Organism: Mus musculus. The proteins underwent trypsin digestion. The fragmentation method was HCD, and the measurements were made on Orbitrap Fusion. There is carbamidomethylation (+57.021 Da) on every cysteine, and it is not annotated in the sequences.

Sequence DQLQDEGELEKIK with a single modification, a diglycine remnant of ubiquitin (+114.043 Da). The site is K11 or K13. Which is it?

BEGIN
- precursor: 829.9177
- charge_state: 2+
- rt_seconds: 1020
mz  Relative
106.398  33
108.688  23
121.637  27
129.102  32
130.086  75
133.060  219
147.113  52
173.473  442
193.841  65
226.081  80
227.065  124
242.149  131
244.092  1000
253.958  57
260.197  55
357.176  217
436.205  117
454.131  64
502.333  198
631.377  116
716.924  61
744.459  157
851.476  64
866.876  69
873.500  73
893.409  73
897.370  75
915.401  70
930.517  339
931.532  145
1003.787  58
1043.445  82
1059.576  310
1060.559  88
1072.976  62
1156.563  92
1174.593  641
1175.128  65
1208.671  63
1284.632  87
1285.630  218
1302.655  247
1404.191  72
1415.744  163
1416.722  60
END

The modification is located at K11, i.e. DQLQDEGELEK[GG]IK. Ion(s) y1 at 147.113 and y2 at 260.197: match for K11, no match for K13.

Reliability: 0.99
Ion assignments:
244.09	b2
1174.59	y9
930.52	y7
1059.58	y8
1302.66	y10
1285.63	y10-17
357.18	b3
502.33	y3
1415.74	y11
744.46	y5
242.15	int QL
227.07	b2-17
631.38	y4
1284.63	y10-18
226.08	b2-18
130.09	y1-17
873.50	y6
260.20	y2
147.11	y1
129.10	y1-18